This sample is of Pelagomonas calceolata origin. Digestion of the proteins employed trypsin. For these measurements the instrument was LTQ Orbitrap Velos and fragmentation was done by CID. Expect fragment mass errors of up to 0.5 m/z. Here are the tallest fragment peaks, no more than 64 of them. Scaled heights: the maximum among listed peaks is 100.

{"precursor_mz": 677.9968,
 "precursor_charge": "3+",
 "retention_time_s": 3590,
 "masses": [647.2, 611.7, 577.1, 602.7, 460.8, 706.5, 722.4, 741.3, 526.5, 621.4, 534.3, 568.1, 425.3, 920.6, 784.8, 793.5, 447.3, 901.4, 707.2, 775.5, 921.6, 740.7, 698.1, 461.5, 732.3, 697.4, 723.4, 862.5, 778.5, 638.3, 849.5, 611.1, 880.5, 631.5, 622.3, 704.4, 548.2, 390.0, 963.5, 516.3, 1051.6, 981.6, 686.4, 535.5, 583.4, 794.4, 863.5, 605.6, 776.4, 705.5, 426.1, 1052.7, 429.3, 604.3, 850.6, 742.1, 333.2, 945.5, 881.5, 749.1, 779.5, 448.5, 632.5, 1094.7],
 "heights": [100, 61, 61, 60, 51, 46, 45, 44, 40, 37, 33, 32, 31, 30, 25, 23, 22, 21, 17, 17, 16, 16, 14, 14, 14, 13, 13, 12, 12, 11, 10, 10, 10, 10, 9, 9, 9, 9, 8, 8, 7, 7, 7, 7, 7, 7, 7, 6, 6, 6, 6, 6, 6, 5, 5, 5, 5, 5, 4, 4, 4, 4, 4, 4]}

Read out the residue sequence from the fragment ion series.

The 3+ precursor at m/z 677.9968 corresponds to a neutral mass of 2030.969 Da.

y ladder, starting at 19.018 for water plus a proton, read from the C-terminus:
y ion 333.2: +314.2 = a gap (could be Q + W, in either order)
y ion 447.3: +114.1 = N
y ion 534.3: +87.0 = S
y ion 621.4: +87.1 = S
y ion 722.4: +101.0 = T
y ion 793.5: +71.1 = A
y ion 880.5: +87.0 = S
y ion 981.6: +101.1 = T
How far from the last y ion to MH+? 1050.4 = unidentified residues

b ladder, read from the N-terminal end, beginning with a proton (1.007):
b ion 631.5: +630.5 = unidentified residues
b ion 778.5: +147.0 = F
b ion 849.5: +71.0 = A
b ion 920.6: +71.1 = A
b ion 1051.6: +131.0 = M

Combined: <gap 630.5>FAAMTSATSSN<gap 314.2>. These steps give only the mass of each gap.

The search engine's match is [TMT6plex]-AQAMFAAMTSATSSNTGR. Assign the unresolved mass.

630.5: [TMT6plex]-AQAM, 630.336 by calculation
314.2: TGR, 314.170 by calculation
Whole peptide: calculated 2030.972 Da, measured 2030.969.

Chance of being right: 0.99
What each peak is: 333.2: y3; 447.3: y4; 534.3: y5; 621.4: y6; 722.4: y7; 793.5: y8; 880.5: y9; 981.6: y10; 631.5: b4; 778.5: b5; 390.0: b5²⁺; 849.5: b6; 920.6: b7; 1051.6: b8; 526.5: b8²⁺; 577.1: b9²⁺; 706.5: b12²⁺; 516.3: y5-H2O; 604.3: y6-NH3; 704.4: y7-H2O; 775.5: y8-H2O; 862.5: y9-H2O; 583.4: y12-H2O²⁺; 568.1: b9-H2O²⁺; 647.2: b11-H2O²⁺; 535.5: y5 13C; 622.3: y6 13C; 632.5: b4 13C; 723.4: y7 13C; 779.5: b5 13C; 794.4: y8 13C; 881.5: y9 13C; 921.6: b7 13C; 1052.7: b8 13C